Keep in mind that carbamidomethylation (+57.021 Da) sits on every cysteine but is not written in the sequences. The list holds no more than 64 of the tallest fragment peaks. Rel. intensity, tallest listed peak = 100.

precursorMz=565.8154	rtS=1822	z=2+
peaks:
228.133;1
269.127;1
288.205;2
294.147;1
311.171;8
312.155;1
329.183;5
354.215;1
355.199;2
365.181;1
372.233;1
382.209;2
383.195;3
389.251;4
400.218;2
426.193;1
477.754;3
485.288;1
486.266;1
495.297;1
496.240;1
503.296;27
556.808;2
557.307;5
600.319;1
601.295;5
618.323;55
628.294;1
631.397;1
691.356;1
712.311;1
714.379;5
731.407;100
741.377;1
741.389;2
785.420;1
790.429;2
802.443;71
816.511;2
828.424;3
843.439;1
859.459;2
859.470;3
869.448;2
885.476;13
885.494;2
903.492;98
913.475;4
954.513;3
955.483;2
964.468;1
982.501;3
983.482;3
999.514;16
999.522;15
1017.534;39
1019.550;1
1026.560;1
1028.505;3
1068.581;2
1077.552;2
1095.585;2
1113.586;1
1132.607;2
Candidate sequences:
- INTALDNTLR: 0.99
Modified residues: none
Molecular formula: C47H83N15O17
Theoretical neutral mass: 1129.6091 Da
Error: +6.3 ppm
Matched intensity: 84%
Bonds covered: 8 of 9
Source protein: Type IX secretion system protein PorV domain-containing protein (D1631_08170, A0A3M7LDE2)
Species: Chryseobacterium nematophagum
Order not shown by the fragments: L9-R10
Fragment annotation: 228.13: b2; 288.21: y2; 311.17: b3-H2O; 312.16: b3-NH3; 329.18: b3; 382.21: b4-H2O; 383.20: b4-NH3; 389.25: y3; 400.22: b4; 485.29: y4-H2O; 486.27: y4-NH3; 495.30: b5-H2O; 503.30: y4; 556.81: parent-H2O++; 601.30: y5-NH3; 618.32: y5; 714.38: y6-NH3; 731.41: y6; 785.42: y7-NH3; 802.44: y7; 885.48: y8-H2O; 903.49: y8; 999.52: y9-H2O; 1017.53: y9

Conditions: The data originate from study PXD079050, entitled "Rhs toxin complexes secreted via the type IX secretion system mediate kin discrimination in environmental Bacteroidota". Species sampled: Chryseobacterium nematophagum. The proteins were cleaved with trypsin. For these measurements the instrument was timsTOF HT.